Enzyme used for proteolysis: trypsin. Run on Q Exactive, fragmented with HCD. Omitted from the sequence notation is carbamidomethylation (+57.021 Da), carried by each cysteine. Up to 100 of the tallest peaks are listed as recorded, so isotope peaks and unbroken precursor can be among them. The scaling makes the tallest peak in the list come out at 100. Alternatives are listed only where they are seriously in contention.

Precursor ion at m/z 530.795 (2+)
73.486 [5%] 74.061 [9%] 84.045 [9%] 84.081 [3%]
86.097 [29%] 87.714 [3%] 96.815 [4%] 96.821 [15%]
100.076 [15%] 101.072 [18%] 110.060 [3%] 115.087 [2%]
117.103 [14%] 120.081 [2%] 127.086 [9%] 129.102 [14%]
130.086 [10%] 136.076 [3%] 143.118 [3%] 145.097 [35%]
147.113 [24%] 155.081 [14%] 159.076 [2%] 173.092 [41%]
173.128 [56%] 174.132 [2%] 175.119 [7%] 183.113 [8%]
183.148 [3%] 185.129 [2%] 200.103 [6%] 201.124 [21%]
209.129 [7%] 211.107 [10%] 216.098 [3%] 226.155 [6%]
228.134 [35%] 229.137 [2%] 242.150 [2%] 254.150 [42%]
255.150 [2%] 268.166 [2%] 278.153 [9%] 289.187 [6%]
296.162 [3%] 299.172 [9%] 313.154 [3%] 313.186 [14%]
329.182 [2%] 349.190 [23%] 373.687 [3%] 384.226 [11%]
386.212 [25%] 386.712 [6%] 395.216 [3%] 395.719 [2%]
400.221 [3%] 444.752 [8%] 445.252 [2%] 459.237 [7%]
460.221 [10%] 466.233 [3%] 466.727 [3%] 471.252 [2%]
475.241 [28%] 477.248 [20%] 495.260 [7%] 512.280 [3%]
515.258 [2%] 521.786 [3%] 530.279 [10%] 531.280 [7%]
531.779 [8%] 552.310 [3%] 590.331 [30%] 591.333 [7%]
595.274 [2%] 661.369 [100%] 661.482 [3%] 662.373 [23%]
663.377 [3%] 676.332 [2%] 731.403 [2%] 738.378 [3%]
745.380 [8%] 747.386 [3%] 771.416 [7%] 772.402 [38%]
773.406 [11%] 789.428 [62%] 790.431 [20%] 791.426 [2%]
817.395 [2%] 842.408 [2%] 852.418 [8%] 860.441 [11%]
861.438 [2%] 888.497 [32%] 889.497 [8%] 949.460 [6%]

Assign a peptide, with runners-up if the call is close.
#1 ATVQAIQAMK - high, 99%

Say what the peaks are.
147.113 y1
278.153 y2
349.190 y3
477.248 y4
590.331 y5
661.369 y6
789.428 y7
395.216 y7++
888.497 y8
444.752 y8++
173.092 b2
400.221 b4
471.252 b5
129.102 y1-H2O
130.086 y1-NH3
459.237 y4-H2O
460.221 y4-NH3
772.402 y7-NH3
155.081 b2-H2O
254.150 b3-H2O
145.097 a2
521.786 prec-H2O++
173.128 internal TV-CO
183.113 internal TV-H2O
185.129 internal AI
200.103 internal QA
201.124 internal TV
228.134 internal VQ
242.150 internal IQ
299.172 internal VQA
313.186 internal QAI
329.182 internal TVQ
384.226 internal AIQA
74.061 imm T
84.045 imm Q-NH3
84.081 imm K-NH3
86.097 imm L/I
101.072 imm Q
174.132 internal TV-CO isotope
229.137 internal VQ isotope
395.719 y7++ isotope
445.252 y8++ isotope
591.333 y5 isotope
662.373 y6 isotope
663.377 y6 2nd isotope
773.406 y7-NH3 isotope
790.431 y7 isotope
889.497 y8 isotope

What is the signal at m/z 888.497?
What appears at m/z 888.497 is y8, namely the last 8 residues (VQAIQAMK), charge 1+.

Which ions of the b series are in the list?
b2, b4 and b5.